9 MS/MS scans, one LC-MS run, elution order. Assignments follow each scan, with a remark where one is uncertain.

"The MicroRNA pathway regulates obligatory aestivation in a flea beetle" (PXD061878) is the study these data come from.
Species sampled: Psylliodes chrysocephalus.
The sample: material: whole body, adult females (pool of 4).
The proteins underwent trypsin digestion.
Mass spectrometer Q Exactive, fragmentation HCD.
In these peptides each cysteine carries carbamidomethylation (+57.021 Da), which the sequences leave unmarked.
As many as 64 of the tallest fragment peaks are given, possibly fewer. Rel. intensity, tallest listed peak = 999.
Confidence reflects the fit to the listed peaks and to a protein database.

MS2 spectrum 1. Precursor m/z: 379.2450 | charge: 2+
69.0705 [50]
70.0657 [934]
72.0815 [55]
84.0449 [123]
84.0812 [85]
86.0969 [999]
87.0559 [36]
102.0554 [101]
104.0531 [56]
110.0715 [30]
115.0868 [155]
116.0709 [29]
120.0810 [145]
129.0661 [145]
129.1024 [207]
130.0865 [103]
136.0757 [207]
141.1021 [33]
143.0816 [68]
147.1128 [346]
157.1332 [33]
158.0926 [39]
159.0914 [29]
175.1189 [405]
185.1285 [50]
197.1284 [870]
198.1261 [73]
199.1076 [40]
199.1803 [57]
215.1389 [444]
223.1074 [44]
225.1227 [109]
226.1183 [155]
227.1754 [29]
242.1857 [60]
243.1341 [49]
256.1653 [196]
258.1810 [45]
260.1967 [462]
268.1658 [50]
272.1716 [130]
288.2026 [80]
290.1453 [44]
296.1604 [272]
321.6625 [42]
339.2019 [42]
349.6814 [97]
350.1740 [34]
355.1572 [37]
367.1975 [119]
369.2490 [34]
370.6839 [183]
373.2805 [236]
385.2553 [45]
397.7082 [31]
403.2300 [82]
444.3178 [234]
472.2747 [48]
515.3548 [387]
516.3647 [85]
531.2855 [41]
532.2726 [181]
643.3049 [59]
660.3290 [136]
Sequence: EIAAILK
Chance of being right: 0.85
Explained intensity: 47%; Protein match: Upstream activation factor subunit spp27 (PSYICH_LOCUS6111, A0A9P0CUJ4); Protein positions: 12-18; Organism: Psylliodes chrysocephalus; Precursor neutral mass: 756.475 Da; Order not shown by the fragments: E1-I2
Assignments: [(84.0449, "Imm-E-H2O"), (84.0812, "Imm-K-NH3"), (86.0969, "Imm-L/I"), (102.0554, "a1"), (129.1024, "y1-H2O"), (130.0865, "y1-NH3"), (147.1128, "y1"), (215.1389, "a2"), (225.1227, "b2-H2O"), (242.1857, "y2-H2O"), (243.1341, "b2"), (256.1653, "IAA internal"), (258.1810, "y5^2+"), (260.1967, "y2"), (296.1604, "b3-H2O"), (367.1975, "b4-H2O"), (369.2490, "IAAI internal"), (373.2805, "y3"), (444.3178, "y4"), (515.3548, "y5")]

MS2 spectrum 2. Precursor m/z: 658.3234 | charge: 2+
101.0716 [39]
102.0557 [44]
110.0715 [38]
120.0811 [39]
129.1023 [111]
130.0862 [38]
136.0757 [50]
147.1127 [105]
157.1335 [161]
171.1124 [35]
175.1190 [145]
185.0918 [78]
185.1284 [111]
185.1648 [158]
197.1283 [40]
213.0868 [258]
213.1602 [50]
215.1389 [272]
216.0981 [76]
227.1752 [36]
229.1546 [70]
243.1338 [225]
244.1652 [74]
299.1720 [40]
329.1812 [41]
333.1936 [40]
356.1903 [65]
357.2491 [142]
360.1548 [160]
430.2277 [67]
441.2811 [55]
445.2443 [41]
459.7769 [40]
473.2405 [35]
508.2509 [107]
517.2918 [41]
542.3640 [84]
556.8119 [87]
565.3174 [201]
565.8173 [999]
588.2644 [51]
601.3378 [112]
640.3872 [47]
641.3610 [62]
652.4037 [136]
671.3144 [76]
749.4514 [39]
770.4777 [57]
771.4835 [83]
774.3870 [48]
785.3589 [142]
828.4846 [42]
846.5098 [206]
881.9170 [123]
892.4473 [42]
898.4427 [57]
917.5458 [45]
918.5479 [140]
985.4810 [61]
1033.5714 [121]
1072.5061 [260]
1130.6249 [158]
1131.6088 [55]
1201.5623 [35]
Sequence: unknown
Precursor neutral mass: 1314.632 Da

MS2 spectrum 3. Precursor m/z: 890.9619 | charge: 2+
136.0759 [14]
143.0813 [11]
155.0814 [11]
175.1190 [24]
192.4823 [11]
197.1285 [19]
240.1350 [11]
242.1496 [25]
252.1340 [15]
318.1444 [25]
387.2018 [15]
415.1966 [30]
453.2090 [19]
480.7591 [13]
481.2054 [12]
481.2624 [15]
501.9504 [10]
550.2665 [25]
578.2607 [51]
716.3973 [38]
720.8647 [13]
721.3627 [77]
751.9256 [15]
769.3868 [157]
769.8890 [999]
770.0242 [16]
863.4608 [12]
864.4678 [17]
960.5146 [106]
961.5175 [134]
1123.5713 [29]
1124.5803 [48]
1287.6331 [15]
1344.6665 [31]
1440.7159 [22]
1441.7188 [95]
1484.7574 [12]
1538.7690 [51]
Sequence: unassigned
Precursor neutral mass: 1779.909 Da
Seems to contain ions of: AAVPPGYYPPSVLYER [z=2] - b2 143.0813, y1 175.1190, b3 242.1496, y7 863.4608, y8 960.5146, y9 1123.5713, y12 1440.7159

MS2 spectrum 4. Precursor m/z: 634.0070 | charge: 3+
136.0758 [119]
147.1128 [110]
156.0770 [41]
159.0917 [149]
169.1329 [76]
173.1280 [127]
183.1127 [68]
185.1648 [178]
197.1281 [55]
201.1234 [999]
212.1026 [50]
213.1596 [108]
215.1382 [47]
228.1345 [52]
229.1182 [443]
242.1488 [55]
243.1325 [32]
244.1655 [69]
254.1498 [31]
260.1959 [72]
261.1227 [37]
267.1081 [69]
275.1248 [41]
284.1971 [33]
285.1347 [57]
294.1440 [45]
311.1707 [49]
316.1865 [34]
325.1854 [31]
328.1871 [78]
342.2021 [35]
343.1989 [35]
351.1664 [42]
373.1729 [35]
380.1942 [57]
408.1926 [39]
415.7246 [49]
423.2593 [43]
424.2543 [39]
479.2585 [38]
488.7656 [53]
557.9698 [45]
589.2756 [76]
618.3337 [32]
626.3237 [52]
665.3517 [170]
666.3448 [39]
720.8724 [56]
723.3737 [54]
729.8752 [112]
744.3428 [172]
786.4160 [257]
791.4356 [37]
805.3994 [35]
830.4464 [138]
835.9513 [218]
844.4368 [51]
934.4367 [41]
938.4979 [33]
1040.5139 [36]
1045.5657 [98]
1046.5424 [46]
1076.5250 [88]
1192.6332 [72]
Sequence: unknown
Precursor neutral mass: 1898.999 Da

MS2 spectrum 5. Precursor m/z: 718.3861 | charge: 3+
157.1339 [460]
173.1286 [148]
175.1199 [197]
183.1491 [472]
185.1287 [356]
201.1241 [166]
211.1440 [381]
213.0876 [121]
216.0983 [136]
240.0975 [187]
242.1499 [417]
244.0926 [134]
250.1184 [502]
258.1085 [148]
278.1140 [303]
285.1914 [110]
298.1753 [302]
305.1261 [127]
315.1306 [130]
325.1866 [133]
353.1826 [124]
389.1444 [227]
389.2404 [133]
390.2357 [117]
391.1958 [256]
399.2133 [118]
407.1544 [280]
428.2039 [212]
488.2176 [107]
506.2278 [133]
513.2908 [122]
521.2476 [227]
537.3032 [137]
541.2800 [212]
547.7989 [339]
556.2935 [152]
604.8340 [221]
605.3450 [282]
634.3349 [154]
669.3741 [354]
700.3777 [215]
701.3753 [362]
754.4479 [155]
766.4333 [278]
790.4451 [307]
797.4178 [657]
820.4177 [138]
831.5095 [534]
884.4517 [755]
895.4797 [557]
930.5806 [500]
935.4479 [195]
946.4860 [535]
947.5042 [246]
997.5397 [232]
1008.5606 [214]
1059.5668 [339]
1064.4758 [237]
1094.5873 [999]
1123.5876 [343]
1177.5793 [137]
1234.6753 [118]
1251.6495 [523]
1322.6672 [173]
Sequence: NYLKPLCGLPLSPYFSGVK
Chance of being right: 0.99
Explained intensity: 34%; Protein match: Probable glycerol kinase (PSYICH_LOCUS7912, A0A9P0CYW9); Protein positions: 130-148; Organism: Psylliodes chrysocephalus; Precursor neutral mass: 2152.136 Da; Order not shown by the fragments: N1-Y2, K4-G8, P13-Y14, S16-K19
Assignments: [(250.1184, "a2"), (278.1140, "b2"), (285.1914, "y3-H2O"), (298.1753, "PLS internal"), (390.2357, "y4"), (391.1958, "b3"), (399.2133, "y7^2+"), (537.3032, "y5"), (541.2800, "PLCGL internal"), (547.7989, "y10^2+"), (797.4178, "y7"), (884.4517, "y8"), (946.4860, "b8"), (997.5397, "y9"), (1059.5668, "b9"), (1094.5873, "y10")]
Apparently also in the isolation window: EYNVVILPGYLR [z=2] - y1 175.1199, b3 407.1544, b4 506.2278, y5 605.3450, y7 831.5095, y8 930.5806

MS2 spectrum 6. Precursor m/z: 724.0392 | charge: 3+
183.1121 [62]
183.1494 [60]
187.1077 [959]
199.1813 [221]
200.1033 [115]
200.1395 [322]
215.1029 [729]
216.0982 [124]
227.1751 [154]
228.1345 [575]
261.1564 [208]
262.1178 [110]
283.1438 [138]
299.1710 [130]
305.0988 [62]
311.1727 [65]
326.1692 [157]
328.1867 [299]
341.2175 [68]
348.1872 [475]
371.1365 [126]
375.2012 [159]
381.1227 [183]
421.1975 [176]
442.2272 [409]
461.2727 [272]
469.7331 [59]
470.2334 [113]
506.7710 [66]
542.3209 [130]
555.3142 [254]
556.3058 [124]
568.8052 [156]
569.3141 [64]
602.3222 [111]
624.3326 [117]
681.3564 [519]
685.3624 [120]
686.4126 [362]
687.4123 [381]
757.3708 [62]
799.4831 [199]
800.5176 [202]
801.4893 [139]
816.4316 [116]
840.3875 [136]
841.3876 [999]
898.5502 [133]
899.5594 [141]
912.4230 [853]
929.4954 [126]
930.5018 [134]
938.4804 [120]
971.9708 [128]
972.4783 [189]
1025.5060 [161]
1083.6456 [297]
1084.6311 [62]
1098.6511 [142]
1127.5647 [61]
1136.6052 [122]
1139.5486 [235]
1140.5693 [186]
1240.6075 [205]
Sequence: no reliable match
Precursor neutral mass: 2169.096 Da

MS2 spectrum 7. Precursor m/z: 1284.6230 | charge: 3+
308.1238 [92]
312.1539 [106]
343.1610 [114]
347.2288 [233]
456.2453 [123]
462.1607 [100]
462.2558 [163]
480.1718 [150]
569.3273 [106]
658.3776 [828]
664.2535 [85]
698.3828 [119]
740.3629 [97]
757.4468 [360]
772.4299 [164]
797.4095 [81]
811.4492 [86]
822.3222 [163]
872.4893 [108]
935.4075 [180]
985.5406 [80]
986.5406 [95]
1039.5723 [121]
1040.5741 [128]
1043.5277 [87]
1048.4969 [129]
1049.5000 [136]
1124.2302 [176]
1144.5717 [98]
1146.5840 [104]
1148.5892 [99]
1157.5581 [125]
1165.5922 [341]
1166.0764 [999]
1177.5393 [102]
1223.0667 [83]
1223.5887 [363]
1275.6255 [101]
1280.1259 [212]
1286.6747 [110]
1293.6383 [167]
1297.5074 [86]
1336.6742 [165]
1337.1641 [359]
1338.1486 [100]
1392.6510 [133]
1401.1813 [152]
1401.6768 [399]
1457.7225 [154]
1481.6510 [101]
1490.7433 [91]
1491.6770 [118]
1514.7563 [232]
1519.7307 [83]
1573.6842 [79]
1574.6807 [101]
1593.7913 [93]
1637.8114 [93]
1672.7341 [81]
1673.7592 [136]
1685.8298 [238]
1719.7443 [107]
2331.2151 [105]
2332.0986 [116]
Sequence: unknown
Precursor neutral mass: 3850.847 Da

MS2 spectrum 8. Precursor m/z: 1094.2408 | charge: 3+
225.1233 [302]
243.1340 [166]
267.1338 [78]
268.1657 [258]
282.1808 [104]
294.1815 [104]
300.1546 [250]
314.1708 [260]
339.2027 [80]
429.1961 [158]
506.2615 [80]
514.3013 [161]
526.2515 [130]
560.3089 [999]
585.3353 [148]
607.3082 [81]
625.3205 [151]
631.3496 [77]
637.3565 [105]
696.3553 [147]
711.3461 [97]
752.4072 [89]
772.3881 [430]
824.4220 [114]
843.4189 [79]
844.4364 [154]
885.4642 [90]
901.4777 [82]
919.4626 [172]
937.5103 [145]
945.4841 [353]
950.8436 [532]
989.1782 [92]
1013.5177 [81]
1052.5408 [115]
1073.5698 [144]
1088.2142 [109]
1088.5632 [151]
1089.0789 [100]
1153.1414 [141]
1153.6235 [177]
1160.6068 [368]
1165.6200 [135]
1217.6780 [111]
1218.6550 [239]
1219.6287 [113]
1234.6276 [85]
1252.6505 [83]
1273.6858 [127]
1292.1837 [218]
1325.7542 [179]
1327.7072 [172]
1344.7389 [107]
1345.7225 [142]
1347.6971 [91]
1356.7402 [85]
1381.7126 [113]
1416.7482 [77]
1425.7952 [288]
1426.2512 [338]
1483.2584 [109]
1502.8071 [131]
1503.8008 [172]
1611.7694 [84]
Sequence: none found
Precursor neutral mass: 3279.701 Da

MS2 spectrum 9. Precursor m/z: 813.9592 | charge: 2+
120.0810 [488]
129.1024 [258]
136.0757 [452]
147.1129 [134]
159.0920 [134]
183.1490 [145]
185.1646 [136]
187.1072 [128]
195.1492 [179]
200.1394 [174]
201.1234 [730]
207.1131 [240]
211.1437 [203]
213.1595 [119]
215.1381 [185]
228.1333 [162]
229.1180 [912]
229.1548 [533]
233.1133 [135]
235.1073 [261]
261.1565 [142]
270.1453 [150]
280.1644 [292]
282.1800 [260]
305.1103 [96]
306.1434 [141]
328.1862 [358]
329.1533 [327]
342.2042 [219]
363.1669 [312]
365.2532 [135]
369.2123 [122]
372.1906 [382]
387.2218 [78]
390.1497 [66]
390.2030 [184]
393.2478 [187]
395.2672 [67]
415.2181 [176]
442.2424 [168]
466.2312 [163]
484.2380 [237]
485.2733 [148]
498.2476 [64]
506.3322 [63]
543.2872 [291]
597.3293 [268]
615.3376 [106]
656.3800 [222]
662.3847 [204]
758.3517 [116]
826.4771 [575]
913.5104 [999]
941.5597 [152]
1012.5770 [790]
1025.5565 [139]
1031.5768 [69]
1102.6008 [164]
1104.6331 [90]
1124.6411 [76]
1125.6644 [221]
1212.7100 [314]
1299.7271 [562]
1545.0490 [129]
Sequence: none found
Precursor neutral mass: 1625.904 Da